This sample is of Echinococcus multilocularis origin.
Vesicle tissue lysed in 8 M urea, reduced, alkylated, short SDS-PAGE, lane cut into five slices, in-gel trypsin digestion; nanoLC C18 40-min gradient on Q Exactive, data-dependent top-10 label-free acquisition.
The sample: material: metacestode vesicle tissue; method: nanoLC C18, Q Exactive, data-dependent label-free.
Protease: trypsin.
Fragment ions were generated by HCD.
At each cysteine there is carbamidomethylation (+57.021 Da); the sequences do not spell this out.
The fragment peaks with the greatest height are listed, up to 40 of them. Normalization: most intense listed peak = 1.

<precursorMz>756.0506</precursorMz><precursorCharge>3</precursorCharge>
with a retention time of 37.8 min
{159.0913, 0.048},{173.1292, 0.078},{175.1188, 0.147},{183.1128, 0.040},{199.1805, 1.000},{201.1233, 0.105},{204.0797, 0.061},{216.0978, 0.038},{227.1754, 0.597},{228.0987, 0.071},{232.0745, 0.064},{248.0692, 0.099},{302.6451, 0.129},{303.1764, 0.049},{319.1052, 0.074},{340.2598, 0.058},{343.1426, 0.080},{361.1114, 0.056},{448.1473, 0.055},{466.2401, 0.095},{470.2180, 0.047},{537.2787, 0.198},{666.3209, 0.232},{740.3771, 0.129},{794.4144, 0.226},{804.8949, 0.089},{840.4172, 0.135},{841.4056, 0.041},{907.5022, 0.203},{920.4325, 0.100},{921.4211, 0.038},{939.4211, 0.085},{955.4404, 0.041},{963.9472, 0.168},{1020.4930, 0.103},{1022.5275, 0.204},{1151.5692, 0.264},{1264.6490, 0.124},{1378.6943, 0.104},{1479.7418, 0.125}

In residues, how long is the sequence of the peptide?
Peptide length = 19 residues.

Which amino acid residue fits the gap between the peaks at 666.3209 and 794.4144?
Gap of 128.0935 observed, consistent with residue mass 128.0950 for lysine (K).

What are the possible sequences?
1) LILSCAETNLEDIKEAYQR | confident

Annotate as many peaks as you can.
175.1188 y1
303.1764 y2
466.2401 y3
537.2787 y4
666.3209 y5
794.4144 y6
907.5022 y7
1022.5275 y8
1151.5692 y9
1264.6490 y10
1378.6943 y11
1479.7418 y12
740.3771 y12++
804.8949 y13++
840.4172 y14++
920.4325 y15++
963.9472 y16++
1020.4930 y17++
227.1754 b2
340.2598 b3
955.4404 y16-NH3++
199.1805 a2
173.1292 internal-LS-CO
183.1128 internal-LS-H2O
201.1233 internal-LS
204.0797 internal-CA-CO
216.0978 internal-TN
232.0745 internal-CA
248.0692 internal-SC
319.1052 internal-SCA
448.1473 internal-SCAE

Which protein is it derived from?
Annexin (EmuJ_000237700, A0A087W1P2), residues 270 to 288.